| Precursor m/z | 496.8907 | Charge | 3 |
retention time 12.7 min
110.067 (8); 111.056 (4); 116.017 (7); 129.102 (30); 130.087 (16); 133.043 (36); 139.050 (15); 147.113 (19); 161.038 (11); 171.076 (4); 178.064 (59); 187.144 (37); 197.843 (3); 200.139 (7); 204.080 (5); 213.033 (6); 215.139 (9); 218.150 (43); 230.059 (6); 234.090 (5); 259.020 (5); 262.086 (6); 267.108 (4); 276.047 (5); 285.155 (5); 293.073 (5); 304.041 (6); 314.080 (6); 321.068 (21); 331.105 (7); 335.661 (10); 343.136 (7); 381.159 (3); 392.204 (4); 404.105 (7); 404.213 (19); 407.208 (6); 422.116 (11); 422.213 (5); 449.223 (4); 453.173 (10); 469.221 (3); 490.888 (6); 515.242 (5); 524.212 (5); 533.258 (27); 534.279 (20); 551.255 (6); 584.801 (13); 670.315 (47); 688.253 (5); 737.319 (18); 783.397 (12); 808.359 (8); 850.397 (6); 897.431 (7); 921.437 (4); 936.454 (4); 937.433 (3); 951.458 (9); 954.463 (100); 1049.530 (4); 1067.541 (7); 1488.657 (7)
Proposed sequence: C[Carbamidomethyl]C[Carbamidomethyl]TLGNLHEGEAK
How sure: 99%
Mods: carbamidomethylation on C1 and carbamidomethylation on C2
Elemental formula: C59H97N19O22S2
Calculated mass: 1487.6497 Da
Precursor error: +0.4 ppm
Share of listed intensity explained: 71%
Bonds covered: 10 of 12
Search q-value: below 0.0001
Ions assigned: 129.10: y1-H2O+; 130.09: y1-NH3+; 133.04: a1+; 147.11: y1+; 187.14: TL-CO internal; 200.14: y2-H2O+; 215.14: TL internal; 218.15: y2+; 234.09: C[Carbamidomethyl]T-CO internal; 262.09: C[Carbamidomethyl]T internal; 267.11: HE internal; 285.16: LGN internal; 293.07: a2+; 321.07: b2+; 335.66: y6++; 392.20: y7++; 404.11: b3-H2O+; 404.21: y4+; 422.12: b3+; 422.21: GNLH internal; 449.22: y8++; 453.17: HEGE internal; 469.22: y9-NH3++; 490.89: p-H2O+++; 515.24: y5-H2O+; 533.26: y5+; 534.28: y10++; 584.80: y11++; 670.32: y6+; 688.25: b6-H2O+; 783.40: y7+; 936.45: y9-H2O+; 937.43: y9-NH3+; 954.46: y9+; 1049.53: y10-H2O+; 1067.54: y10+; 1488.66: p+

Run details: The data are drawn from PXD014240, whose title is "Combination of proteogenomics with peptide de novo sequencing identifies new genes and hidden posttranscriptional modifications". The sample material stems from Sordaria macrospora. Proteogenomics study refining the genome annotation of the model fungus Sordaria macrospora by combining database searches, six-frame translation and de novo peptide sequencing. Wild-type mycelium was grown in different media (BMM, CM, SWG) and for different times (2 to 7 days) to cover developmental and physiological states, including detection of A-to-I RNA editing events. Digest: trypsin.